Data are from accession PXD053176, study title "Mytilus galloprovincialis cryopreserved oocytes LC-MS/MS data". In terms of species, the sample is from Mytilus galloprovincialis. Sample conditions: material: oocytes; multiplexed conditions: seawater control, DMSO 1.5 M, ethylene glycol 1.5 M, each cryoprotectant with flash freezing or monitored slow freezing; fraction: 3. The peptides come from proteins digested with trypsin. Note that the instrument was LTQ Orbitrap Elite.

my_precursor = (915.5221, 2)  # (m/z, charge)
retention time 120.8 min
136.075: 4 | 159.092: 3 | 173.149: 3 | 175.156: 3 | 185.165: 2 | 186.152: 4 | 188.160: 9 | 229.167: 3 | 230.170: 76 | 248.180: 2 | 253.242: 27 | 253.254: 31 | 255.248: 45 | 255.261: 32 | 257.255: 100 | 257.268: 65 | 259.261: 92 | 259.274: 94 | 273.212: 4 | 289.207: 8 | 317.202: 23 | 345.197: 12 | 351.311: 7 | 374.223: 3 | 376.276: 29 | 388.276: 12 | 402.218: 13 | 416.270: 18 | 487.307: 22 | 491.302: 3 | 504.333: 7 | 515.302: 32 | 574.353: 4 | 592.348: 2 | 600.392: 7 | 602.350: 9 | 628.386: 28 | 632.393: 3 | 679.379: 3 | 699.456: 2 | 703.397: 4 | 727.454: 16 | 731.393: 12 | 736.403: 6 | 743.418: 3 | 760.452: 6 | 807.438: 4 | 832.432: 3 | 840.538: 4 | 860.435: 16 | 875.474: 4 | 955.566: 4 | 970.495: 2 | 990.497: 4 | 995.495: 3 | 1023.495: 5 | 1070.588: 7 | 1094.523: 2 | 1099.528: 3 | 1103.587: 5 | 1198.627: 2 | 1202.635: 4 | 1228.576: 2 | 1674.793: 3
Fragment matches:
m/z 230.170: whole tag
m/z 317.202: a1
m/z 345.197: b1
m/z 374.223: a2
m/z 376.276: y1
m/z 402.218: b2
m/z 487.307: y2-NH3
m/z 504.333: y2
m/z 632.393: y3
m/z 699.456: a5
m/z 727.454: b5
m/z 760.452: y4
m/z 840.538: b6
m/z 875.474: y5
m/z 955.566: b7
m/z 990.497: y6
m/z 1070.588: b8
m/z 1103.587: y7
Proposed sequence: [+229.1629]-DGVIILDDQQQK[+229.1629] (likely)